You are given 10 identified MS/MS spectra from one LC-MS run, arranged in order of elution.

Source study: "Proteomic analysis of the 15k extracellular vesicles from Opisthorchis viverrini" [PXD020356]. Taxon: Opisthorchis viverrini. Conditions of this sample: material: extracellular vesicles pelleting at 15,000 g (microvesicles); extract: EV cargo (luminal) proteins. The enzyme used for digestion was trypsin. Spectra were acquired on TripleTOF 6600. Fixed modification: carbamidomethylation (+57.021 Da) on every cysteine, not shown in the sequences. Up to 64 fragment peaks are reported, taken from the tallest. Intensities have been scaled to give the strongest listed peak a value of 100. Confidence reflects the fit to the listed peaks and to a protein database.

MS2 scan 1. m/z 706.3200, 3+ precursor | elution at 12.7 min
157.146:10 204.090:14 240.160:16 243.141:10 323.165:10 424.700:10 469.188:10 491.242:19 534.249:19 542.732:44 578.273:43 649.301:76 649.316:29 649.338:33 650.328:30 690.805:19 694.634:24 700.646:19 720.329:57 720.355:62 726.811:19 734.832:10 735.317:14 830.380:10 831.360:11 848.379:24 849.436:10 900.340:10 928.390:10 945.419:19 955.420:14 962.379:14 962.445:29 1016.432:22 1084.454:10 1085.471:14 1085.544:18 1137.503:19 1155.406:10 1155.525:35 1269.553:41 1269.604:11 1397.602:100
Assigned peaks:
- y5, 491.242
- y6 +S, 578.273
- y7 +A, 649.316
- y8 +A, 720.355
- y9^2 +Q, 424.700
- y10 +N, 962.445
- b8, 955.420
- b9 +E, 1084.454
- b9^2, 542.732
- b10 +A, 1155.525
- b11 +N, 1269.553
- b12 +Q, 1397.602
- b13^2 +A, 734.832
- y3-18, 243.141
- y9-18, 830.380
- y10-17, 945.419
- b10-18, 1137.503
- b12-17^2, 690.805
- prec-17^3, 700.646
Top candidate: ALTQHM[+15.9949]EQEANQAASTEGGK [0.90]
Share of listed intensity explained: 53%; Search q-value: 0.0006; Precursor neutral mass: 2115.938 Da

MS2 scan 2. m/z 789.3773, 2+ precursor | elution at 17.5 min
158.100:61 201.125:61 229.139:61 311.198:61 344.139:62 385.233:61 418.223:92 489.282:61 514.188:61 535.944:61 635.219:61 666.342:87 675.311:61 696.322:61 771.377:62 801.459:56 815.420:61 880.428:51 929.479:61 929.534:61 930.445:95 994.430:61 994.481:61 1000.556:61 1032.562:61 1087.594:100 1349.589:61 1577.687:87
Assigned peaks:
- y4, 418.223
- y8, 801.459
- y10 +AQ, 1000.556
- y11 +S, 1087.594
- y13^2 +DM[+15.9949], 675.311
- b3 +VED, 344.139
- a2, 201.125
Top candidate: VEDM[+15.9949]SAQAQIAAAEK [0.90]
Share of listed intensity explained: 27%; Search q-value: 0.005; Precursor neutral mass: 1576.740 Da

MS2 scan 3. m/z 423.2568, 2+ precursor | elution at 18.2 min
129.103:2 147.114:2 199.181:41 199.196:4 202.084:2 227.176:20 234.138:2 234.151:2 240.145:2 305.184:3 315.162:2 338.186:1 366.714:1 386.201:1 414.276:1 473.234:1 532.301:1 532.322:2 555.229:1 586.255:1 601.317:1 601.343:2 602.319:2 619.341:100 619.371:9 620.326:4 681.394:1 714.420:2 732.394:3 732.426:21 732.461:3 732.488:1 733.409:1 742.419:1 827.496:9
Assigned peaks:
- y1 +K, 147.114
- y3 +AS, 305.184
- y5 +NL, 532.301
- y6 +S, 619.341
- y7 +L, 732.426
- y7^2, 366.714
- b2 +LL, 227.176
- y1-18, 129.103
- y6-17, 602.319
- y7-18, 714.420
- b7-18, 681.394
- a2, 199.181
- int(SN), 202.084
- int(SNLA), 386.201
Top candidate: LLSNLASK [0.99]
Share of listed intensity explained: 78%; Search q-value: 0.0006; Precursor neutral mass: 844.499 Da

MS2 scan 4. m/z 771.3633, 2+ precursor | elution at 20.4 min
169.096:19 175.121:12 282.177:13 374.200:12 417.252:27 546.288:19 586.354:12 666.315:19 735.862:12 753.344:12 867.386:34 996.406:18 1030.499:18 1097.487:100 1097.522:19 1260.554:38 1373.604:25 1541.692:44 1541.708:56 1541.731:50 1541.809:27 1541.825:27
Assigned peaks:
- y1 +R, 175.121
- y6, 666.315
- y7 +S, 753.344
- y8 +N, 867.386
- y10 +TE, 1097.487
- y11 +Y, 1260.554
- y12 +L, 1373.604
- b2 +AP, 169.096
- b3 +L, 282.177
- b5 +YT, 546.288
- prec, 1541.708
Top candidate: APLYTENSGYDGVR [0.99]
Share of listed intensity explained: 57%; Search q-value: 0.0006; Precursor neutral mass: 1540.712 Da

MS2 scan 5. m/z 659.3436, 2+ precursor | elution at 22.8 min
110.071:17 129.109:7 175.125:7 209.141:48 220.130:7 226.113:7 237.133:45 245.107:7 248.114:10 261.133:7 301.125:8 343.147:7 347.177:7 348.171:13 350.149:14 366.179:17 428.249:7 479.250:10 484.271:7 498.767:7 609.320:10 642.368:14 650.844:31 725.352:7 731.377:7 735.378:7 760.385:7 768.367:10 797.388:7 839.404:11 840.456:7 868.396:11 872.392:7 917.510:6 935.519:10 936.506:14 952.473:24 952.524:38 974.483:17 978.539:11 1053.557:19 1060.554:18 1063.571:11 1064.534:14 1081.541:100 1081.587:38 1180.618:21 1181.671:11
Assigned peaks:
- y8, 952.524
- y9 +E, 1081.541
- y10 +V, 1180.618
- b2 +HV, 237.133
- b3 +E, 366.179
- y9-17, 1064.534
- b3-18, 348.171
- a2, 209.141
- imm H, 110.071
Top candidate: HVELTEVTFSR [0.90]
Share of listed intensity explained: 42%; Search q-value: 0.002; Precursor neutral mass: 1316.673 Da

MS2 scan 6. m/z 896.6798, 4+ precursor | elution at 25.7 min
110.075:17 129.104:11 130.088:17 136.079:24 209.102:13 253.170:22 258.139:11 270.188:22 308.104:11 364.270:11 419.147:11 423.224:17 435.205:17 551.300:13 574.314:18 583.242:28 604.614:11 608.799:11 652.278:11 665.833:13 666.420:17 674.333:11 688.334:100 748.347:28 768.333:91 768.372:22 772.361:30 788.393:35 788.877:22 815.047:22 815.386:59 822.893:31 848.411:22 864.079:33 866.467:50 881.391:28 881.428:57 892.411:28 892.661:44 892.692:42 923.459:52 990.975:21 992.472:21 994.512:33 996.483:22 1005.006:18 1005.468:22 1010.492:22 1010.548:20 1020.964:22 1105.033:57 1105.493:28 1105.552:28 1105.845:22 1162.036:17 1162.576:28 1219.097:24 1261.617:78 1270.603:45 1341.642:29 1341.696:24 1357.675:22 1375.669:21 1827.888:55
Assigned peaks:
- y3 +FEK, 423.224
- y4 +C, 583.242
- y6 +GQ, 768.333
- y7 +L, 881.428
- y8 +L, 994.512
- y10 +EF, 1270.603
- y11 +A, 1341.642
- y13^2 +PH, 788.393
- y17^2, 1020.964
- y19^2 +PA, 1105.033
- y20^2 +N, 1162.036
- y30^3, 1105.493
- b2 +IR, 270.188
- b8, 866.467
- b12, 1261.617
- b13 +N, 1375.669
- b13^2, 688.334
- b16^2 +PAT, 822.893
- b18^2 +NS, 923.459
- b21^3 +YPH, 748.347
- b23^3 +AE, 815.047
- b24^3 +F, 864.079
- y1-17, 130.088
- y2-18, 258.139
- b2-17, 253.170
- b13-18, 1357.675
- b18-18, 1827.888
- b19-17^2, 996.483
- prec-17^4, 892.411
- int(HA), 209.102
- int(CF), 308.104
- imm Y, 136.079
- b23^3 M+1, 815.386
- prec-17^4 M+1, 892.661
Top candidate: IRPTPTAEGSHNNPATNSYPHAEFLLGQCFEK [0.90]
Share of listed intensity explained: 68%; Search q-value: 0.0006; Precursor neutral mass: 3582.690 Da

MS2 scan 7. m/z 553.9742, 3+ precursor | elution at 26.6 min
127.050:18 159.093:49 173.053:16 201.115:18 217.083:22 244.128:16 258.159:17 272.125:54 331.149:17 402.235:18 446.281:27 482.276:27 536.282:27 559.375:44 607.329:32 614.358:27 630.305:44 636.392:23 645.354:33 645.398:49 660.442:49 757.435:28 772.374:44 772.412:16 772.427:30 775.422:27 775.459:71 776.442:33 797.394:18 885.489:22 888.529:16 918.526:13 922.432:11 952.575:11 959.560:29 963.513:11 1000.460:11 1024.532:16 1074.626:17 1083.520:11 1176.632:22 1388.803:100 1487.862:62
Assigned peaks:
- y5, 559.375
- y6 +T, 660.442
- y7 +D, 775.459
- y8 +I, 888.529
- y9 +A, 959.560
- y12^2 +SKD, 645.354
- y13 +V, 1388.803
- y14 +V, 1487.862
- b2 +GD, 173.053
- b3 +V, 272.125
- b8, 772.374
- y7-18, 757.435
- b11-18, 1083.520
- a3, 244.128
Top candidate: GDVVSKDAIDTISVIK [0.90]
Share of listed intensity explained: 46%; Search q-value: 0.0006; Precursor neutral mass: 1658.901 Da

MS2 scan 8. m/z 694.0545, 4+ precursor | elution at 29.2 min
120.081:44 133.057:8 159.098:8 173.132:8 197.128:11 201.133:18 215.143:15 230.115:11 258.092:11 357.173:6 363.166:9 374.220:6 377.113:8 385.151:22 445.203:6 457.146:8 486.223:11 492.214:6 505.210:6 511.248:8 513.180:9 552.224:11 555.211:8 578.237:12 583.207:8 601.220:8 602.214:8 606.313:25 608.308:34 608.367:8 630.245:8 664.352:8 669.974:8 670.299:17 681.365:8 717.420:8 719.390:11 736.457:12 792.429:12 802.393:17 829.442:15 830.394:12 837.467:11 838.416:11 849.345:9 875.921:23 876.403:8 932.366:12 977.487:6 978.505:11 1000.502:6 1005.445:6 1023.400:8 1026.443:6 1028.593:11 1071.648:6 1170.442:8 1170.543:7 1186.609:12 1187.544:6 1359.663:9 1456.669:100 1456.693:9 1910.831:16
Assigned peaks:
- y3 +QAR, 374.220
- y7, 837.467
- y12, 1456.693
- y12^3, 486.223
- y13^2 +F, 802.393
- y14^2 +F, 875.921
- y15 +C, 1910.831
- y16^3 +P, 669.974
- b8, 1023.400
- b9 +F, 1170.442
- y6-17, 719.390
- b3-18, 385.151
- b5-18, 601.220
- a2, 215.143
- int(CSE), 377.113
- imm F, 120.081
Top candidate: EICSEFPCFFPDDEYTKPHQAR [0.90]
Share of listed intensity explained: 28%; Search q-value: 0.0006; Taxon: Opisthorchis viverrini; Precursor neutral mass: 2772.189 Da

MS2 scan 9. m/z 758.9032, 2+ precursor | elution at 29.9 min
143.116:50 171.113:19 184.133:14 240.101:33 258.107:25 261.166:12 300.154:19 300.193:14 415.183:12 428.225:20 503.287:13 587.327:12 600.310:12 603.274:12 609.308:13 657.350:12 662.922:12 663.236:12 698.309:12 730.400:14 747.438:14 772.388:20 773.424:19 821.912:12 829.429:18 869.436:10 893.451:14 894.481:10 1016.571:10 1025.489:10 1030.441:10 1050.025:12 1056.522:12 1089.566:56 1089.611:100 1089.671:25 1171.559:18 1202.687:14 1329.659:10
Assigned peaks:
- y4, 503.287
- y6 +NL, 730.400
- y9 +PVY, 1089.611
- b2 +GI, 171.113
- b3 +E, 300.154
- y11-17, 1329.659
- a2, 143.116
Top candidate: GIEQPVYNLLENK [0.90]
Share of listed intensity explained: 30%; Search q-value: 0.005; Taxon: Opisthorchis viverrini; Precursor neutral mass: 1515.792 Da

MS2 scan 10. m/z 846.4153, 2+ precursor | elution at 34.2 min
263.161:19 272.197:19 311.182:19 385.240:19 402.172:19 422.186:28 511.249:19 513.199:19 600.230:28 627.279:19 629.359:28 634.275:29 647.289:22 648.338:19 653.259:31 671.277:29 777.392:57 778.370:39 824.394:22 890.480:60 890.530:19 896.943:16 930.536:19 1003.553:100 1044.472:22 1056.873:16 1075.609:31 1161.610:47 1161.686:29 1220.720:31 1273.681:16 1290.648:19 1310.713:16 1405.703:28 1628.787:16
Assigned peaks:
- y3 +CSR, 422.186
- y5 +IL, 648.338
- y6 +E, 777.392
- y7 +I, 890.480
- y8 +L, 1003.553
- y10 +SA, 1161.610
- y11 +E, 1290.648
- y12 +D, 1405.703
- b11, 1044.472
- b6-18, 513.199
- b7-18, 600.230
- int(SALI), 385.240
Top candidate: GAGTDESALIEILCSR [0.99]
Share of listed intensity explained: 46%; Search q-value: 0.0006; Precursor neutral mass: 1690.816 Da